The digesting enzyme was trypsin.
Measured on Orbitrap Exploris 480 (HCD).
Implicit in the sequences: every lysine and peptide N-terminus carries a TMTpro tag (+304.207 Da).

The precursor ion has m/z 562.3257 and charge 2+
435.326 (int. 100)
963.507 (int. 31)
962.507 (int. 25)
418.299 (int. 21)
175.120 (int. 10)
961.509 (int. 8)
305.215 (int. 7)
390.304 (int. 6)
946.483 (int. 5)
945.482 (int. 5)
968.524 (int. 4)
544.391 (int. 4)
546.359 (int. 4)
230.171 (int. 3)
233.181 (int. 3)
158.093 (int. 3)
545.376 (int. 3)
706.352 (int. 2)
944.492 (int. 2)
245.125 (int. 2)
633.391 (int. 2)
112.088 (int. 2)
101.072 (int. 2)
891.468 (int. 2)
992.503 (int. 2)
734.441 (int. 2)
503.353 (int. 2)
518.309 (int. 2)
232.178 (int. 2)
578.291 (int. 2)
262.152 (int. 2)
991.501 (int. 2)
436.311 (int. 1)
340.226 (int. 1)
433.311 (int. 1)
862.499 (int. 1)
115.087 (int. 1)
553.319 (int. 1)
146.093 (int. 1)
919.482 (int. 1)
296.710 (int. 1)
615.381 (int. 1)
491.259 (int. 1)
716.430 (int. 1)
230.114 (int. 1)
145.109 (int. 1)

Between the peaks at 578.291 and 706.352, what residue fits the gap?
Observed 128.061, residue mass 128.059, matched to glutamine (Q).

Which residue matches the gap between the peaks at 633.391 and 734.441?
Gap: 101.050 | Match: threonine (T) | Residue mass: 101.048

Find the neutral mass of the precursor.
1122.637 Da, the result of (m/z minus 1.00728) times 2.

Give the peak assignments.
175.120 → y1 +R
262.152 → y2 +S
491.259 → y4 +TQ
578.291 → y5 +S
706.352 → y6 +Q
418.299 → b1 +L
546.359 → b2 +Q
633.391 → b3 +S
734.441 → b4 +T
862.499 → b5 +Q
158.093 → y1-NH3
245.125 → y2-NH3
615.381 → b3-H2O
716.430 → b4-H2O
390.304 → a1
553.319 → precursor-H2O²⁺
101.072 → Imm-Q
112.088 → Imm-R-NH3
305.215 → whole tag

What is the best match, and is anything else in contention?
LQSTQSR, probability 99%

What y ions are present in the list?
y1, y2, y4, y5 and y6.

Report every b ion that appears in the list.
b1, b2, b3, b4 and b5.

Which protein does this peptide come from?
Plakophilin-2 (Pkp2, Q9CQ73), residues 249 to 255.

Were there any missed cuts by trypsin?
No, none.